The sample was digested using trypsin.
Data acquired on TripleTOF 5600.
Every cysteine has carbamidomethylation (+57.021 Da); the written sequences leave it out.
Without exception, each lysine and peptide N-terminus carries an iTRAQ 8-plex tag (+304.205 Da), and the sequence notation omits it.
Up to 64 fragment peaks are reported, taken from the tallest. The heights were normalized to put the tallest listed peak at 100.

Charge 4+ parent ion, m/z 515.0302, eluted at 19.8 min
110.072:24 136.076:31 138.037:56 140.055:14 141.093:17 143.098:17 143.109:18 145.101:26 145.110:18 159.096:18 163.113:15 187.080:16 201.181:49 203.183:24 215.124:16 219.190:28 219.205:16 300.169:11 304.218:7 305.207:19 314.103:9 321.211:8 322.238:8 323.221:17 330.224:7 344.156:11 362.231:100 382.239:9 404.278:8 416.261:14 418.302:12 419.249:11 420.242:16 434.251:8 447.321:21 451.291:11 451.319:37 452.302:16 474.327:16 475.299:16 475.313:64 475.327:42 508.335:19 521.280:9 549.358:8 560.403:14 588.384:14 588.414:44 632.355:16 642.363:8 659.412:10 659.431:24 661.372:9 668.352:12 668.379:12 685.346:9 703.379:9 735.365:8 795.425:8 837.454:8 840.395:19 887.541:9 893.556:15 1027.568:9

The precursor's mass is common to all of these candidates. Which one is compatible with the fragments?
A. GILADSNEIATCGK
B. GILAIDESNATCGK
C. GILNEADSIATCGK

B, GILAIDESNATCGK.

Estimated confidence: near certain, 99%
Annotated peaks: 305.207: cleaved tag, 362.231: b1, 447.321: a2, 451.319: y1, 475.313: b2, 508.335: y2, 521.280: y7++, 560.403: a3, 588.414: b3, 659.431: b4, 668.379: y3, 735.365: y11++, 887.541: b6